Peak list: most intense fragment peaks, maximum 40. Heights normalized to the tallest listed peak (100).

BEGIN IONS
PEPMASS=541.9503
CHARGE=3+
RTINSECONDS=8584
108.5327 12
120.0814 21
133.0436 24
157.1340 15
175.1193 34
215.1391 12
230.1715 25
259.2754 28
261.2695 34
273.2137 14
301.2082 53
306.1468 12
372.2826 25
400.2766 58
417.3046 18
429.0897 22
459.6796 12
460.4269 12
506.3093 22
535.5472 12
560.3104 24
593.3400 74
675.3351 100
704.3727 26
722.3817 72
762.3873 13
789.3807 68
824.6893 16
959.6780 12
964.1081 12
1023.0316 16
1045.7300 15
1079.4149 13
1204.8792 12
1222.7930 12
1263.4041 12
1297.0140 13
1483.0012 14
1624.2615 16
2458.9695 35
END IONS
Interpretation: (tmt)-AVC(cam)DNLESFALR
P(correct): 99%
Alternatives: -
Modified residues: a TMT 6/10/11-plex tag on the N-terminus and carbamidomethylation on C3; Chemical formula: C67[13C]4H115N18[15N]O22S; Error: +0.1 ppm; Bonds covered: 9 of 11; Precursor neutral mass: 1622.829 Da; Order not shown by the fragments: F9-L11
Peak annotations:
120.0814  imm. F
133.0436  imm. C(cam)
175.1193  y1
230.1715  cleaved tag
273.2137  a1
301.2082  b1
306.1468  int(SFA)
372.2826  a2
400.2766  b2
506.3093  y4
560.3104  b3
593.3400  y5
675.3351  b4
704.3727  y6-H2O
722.3817  y6
789.3807  b5

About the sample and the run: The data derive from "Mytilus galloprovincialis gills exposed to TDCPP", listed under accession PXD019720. Sample species: Mytilus galloprovincialis. Gill proteins extracted in urea/thiourea/CHAPS, pooled (4 gills), acetone-precipitated, reduced, alkylated, trypsin-digested, TMT6plex-labelled, high-pH reversed-phase fractionated (8 fractions); nanoLC-MS/MS on an LTQ Orbitrap Elite. Sample conditions: run type: fraction series; material: gills; mixed conditions: control, solvent control (acetone) and TDCPP 10 µg/L at 7 and 28 days; extract: high pH reversed-phase peptide fraction; fraction: fraction 4. Digestion was done with trypsin. Recorded on LTQ Orbitrap Elite.